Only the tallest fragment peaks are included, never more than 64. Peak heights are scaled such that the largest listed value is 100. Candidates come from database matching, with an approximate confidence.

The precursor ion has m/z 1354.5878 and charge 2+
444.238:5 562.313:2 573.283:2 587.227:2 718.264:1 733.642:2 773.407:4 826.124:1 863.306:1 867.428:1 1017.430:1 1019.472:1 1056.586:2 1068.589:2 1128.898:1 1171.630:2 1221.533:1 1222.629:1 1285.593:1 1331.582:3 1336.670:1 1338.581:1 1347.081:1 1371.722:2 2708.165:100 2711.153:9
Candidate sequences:
1. DPSTGEMEEESTDEN(deam)GLLSLEPAEK (probable)
Formula: C110H174N26O51S
Theoretical neutral mass: 2707.1542 Da
Matched intensity: 12%
Species: Mus musculus
Peak assignments: y4 at 444.24; y5 at 573.28; b6 at 587.23; b7 at 718.26; y7 at 773.41; y10 at 1056.59; y11 at 1171.63

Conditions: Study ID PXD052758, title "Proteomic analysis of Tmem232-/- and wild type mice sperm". The biological source of the sample is Mus musculus. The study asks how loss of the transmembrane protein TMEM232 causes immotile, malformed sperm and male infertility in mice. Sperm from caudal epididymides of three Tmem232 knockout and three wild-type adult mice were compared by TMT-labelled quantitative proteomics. The sample: material: sperm from caudal epididymis; time: 8 weeks old; multiplexed genotypes: Tmem232 knockout and wild type. Enzyme: trypsin. Run on timsTOF Pro. Where isotope peaks gave a fragment's charge, it was converted to its singly charged m/z.